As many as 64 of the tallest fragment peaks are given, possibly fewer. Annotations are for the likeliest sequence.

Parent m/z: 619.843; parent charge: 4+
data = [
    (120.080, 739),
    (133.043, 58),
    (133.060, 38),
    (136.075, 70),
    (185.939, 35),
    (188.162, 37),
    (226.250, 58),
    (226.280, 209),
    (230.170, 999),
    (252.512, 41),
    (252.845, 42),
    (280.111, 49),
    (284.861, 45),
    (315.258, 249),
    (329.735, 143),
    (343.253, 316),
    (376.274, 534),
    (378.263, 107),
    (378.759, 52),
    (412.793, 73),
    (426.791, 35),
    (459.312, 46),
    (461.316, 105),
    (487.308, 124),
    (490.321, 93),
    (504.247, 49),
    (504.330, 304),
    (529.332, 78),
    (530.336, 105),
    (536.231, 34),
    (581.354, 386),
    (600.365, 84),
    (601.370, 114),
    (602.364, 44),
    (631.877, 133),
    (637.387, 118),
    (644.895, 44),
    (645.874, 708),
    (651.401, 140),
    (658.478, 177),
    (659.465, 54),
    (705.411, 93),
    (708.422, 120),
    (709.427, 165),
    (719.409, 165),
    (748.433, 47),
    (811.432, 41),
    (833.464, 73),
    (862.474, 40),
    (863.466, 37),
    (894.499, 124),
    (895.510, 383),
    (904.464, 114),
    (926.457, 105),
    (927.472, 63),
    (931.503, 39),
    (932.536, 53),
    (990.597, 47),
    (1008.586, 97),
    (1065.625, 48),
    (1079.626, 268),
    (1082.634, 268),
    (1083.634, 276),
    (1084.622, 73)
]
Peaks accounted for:
376.274,y1 +K[TMT6plex]
504.330,y2 +Q
651.401,y3 +F
811.432,y4 +C[Carbamidomethyl]
926.457,y5 +D
329.735,b2^2+ +[TMT6plex]-AK[TMT6plex]
378.263,b3^2+ +P
426.791,b4^2+ +P
581.354,b7^2+ +PPD
645.874,b8^2+ +E
719.409,b9^2+ +F
833.464,b11^2+ +LD
487.308,y2-17
504.247,internal PPPPD
536.231,internal PPPDE
120.080,immonium F
133.043,immonium C(cam)
230.170,whole tag
Possible identities:
1. [TMT6plex]-AK[TMT6plex]PPPPDEFLDC[Carbamidomethyl]FQK[TMT6plex] [confident]
Elemental formula: C106[13C]12H181N22[15N]3O30S | Theoretical neutral mass: 2475.3441 Da | Bond coverage: 11 of 14 | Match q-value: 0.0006 | Protein: Epidermal growth factor receptor kinase substrate 8 (EPS8, Q12929)

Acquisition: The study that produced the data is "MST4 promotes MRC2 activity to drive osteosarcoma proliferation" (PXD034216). Sampled organism(s): Homo sapiens. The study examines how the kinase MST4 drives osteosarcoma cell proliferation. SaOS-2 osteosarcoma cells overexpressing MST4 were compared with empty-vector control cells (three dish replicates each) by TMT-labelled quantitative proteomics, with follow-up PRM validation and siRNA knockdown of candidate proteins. The sample: strain: SaOS-2; material: osteosarcoma cells; tmt mix: MST4 overexpression and empty vector control, three replicates each. The protease used was trypsin. Tandem mass spectra were obtained on Orbitrap Fusion by means of HCD fragmentation.